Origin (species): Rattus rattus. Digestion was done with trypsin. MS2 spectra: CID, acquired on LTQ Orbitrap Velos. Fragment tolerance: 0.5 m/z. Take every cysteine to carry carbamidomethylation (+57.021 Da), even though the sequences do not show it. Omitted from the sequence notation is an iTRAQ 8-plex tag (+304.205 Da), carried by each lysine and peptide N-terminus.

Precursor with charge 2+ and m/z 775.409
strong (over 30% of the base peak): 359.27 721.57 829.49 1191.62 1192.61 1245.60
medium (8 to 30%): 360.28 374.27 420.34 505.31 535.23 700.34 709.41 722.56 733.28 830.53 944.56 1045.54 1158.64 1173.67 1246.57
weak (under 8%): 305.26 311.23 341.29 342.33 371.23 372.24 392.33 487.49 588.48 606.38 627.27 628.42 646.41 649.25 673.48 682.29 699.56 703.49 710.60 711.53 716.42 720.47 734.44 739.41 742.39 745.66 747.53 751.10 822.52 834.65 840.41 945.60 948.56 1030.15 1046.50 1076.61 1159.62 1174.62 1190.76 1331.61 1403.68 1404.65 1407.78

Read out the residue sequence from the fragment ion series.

Precursor (2+) at m/z 775.409: neutral mass 1548.803 Da.

y series | from C-terminus | start H2O + H+ (19.018):
y? 359.27: +340.25 = a gap that this step does not resolve
y? 716.42: +357.15 = a gap that this step does not resolve
y? 829.49: +113.07 = L/I
y? 944.56: +115.07 = D
y? 1045.54: +100.98 = T
y? 1158.64: +113.10 = L/I
Gap from the last y ion to MH+: 391.17 = S with the terminal +304.21

b series (read from the N-terminus; start 1.007, a proton):
b1 392.33: +391.32 = S with the terminal +304.21
b2 505.31: +112.98 = L/I
b3 606.38: +101.07 = T
b4 721.57: +115.19 = D
b5 834.65: +113.08 = L/I
b6 948.56: +113.91 = N
b7 1076.61: +128.05 = Q
b8 1191.62: +115.01 = D
The last b ion falls 340.18 short of MH+ minus water, which corresponds to a gap that this step does not resolve

These singly charged ions give only part of the sequence: SLTDLNQD<gap 340.25>. Each L may be isoleucine.

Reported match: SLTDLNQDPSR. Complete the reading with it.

- PSR: calculated 340.186, observed 340.25
Calculated mass 1548.805 Da; observed 1548.803 Da.

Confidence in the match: high
Annotation:
y_3-18: 341.29
y_3: 359.27
y_3 isotope: 360.28
b_1: 392.33
b_2-18: 487.49
b_2: 505.31
b_3-18: 588.48
b_3: 606.38
b_4-18: 703.49
y_6: 716.42
b_4: 721.57
b_4 isotope: 722.56
y_7: 829.49
y_7 isotope: 830.53
b_5: 834.65
y_8: 944.56
y_8 isotope: 945.60
b_6: 948.56
y_9: 1045.54
y_9 isotope: 1046.50
b_7: 1076.61
y_10: 1158.64
y_10 isotope: 1159.62
b_8-18: 1173.67
b_8: 1191.62
b_8 isotope: 1192.61